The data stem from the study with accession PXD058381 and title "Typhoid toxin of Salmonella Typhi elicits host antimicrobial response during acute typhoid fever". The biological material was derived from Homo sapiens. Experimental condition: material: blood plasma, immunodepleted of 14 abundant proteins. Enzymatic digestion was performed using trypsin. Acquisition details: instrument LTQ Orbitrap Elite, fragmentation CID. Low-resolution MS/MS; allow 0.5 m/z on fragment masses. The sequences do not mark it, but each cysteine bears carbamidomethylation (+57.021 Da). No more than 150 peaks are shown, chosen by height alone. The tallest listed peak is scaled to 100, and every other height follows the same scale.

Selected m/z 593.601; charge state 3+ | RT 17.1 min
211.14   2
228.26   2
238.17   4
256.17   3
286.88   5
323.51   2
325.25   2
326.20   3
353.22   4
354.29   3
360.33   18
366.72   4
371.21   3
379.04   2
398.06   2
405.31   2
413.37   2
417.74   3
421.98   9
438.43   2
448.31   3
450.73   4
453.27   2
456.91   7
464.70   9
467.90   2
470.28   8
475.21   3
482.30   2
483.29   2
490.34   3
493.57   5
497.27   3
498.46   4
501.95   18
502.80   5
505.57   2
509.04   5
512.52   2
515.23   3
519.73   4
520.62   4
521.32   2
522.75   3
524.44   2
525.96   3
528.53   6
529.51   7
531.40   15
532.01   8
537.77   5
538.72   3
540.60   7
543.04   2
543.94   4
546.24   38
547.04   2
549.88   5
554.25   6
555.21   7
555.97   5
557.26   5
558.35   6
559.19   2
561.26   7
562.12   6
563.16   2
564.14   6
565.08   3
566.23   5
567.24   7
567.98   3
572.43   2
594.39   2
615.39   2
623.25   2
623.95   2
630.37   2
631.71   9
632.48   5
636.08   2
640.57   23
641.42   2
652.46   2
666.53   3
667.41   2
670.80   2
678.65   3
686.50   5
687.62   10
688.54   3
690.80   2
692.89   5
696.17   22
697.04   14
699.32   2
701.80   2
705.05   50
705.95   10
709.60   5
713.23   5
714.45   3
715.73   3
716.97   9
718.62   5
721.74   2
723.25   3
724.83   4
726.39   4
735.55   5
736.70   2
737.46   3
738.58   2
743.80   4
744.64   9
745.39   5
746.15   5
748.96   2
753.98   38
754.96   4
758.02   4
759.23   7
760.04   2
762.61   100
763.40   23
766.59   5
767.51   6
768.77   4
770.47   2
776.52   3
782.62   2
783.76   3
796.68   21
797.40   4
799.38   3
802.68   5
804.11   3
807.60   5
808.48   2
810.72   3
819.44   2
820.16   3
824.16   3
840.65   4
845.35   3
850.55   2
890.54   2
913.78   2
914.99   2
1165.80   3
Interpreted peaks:
m/z 360.33: y3 +GKR
m/z 475.21: y4 +D
m/z 421.98: y7^2+ +RNP
m/z 501.95: y8^2+ +C
m/z 640.57: y10^2+ +NY
m/z 705.05: y11^2+ +E
m/z 762.61: y12^2+ +D
m/z 546.24: y13^3+ +L
m/z 256.17: b2 +(fo)-NL
m/z 371.21: b3 +D
m/z 631.71: y10-H2O^2+ or y10-NH3^2+
m/z 696.17: y11-H2O^2+ or y11-NH3^2+
Best match: (fo)-NLDENYCRNPDGKR
Reliability: moderate
Observed mass: 1777.781 Da